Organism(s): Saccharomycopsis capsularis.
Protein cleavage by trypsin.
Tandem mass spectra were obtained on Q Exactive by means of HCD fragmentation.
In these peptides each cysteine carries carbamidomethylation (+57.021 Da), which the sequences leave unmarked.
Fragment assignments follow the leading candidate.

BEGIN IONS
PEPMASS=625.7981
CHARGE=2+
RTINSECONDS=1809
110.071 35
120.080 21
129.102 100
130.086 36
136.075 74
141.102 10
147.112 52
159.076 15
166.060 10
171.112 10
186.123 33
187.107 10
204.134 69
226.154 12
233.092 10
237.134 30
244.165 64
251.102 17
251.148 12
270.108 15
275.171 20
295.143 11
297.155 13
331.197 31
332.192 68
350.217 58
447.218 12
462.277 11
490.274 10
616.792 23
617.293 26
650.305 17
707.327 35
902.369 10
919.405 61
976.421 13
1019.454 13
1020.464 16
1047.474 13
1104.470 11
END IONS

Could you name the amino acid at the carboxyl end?
K, lysine.

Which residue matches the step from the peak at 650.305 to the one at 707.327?
The gap equals 57.022 and corresponds to glycine (G), which has a residue mass of 57.021.

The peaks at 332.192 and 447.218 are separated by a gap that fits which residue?
The interval measures 115.026 and matches asparagine (N) with deamidation, residue mass 115.027.

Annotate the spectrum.
m/z 147.112: y1 +K
m/z 204.134: y2 +G
m/z 275.171: y3 +A
m/z 332.192: y4 +G
m/z 447.218: y5 +N[+0.9840]
m/z 490.274: b4
m/z 650.305: b5 +C
m/z 707.327: b6 +G
m/z 919.405: b8 +PN[+0.9840]
m/z 976.421: b9 +G
m/z 129.102: y1-H2O
m/z 130.086: y1-NH3
m/z 186.123: y2-H2O
m/z 187.107: y2-NH3
m/z 462.277: a4
m/z 616.792: parent-H2O++
m/z 171.112: internal GL
m/z 270.108: internal GPN[+0.9840]
m/z 136.075: immonium Y
m/z 617.293: parent-H2O++ 13C

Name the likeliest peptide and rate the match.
{"RYGLCGPN[+0.9840]GAGK": "confident"}

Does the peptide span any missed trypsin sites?
1; cleavage was missed after R1.

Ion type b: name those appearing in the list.
b4, b5, b6, b8 and b9.

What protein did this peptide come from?
Translation elongation factor EF-3 (DASC09_002270, A0AAV5QDZ7, Saccharomycopsis crataegensis), residues 459 to 470.

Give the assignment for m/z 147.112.
m/z 147.112 is identified as y1, representing the last residue (K), charge 1+.